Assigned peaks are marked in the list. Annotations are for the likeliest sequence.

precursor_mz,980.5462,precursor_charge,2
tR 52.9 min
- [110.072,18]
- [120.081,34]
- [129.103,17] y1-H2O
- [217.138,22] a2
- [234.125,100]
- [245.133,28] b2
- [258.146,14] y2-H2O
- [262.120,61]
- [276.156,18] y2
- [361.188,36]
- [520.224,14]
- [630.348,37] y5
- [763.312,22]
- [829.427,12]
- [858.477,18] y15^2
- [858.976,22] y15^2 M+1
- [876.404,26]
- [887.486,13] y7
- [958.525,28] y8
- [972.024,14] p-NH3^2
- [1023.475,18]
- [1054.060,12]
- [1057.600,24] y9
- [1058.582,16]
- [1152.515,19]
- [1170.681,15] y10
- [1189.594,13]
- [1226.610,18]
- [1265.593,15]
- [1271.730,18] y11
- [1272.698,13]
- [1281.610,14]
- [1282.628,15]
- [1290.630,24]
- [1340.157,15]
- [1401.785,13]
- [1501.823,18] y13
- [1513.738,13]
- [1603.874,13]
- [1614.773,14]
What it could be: {"MILTTETLVAEKPEKEK": 0.99}
PTMs: none
Chemical formula: C86H150N20O29S
Error: +9.2 ppm
Intensity explained: 35%
Cleavages seen: 9 of 16
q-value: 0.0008
Cleavage: one end was not made by the enzyme
Order not fixed by the main ion series: M1-I2, L3-T4, T5-E6, E11-K12, P13-K15, E16-K17

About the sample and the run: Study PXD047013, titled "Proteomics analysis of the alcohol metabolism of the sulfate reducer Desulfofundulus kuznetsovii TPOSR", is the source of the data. Species of origin: Desulfofundulus sp. TPOSR. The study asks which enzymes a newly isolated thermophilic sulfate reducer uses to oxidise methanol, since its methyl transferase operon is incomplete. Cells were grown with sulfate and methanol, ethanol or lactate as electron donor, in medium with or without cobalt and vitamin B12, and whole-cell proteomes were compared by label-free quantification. Enzyme used for proteolysis: trypsin. Which instrument and fragmentation? Orbitrap Exploris 480 and HCD.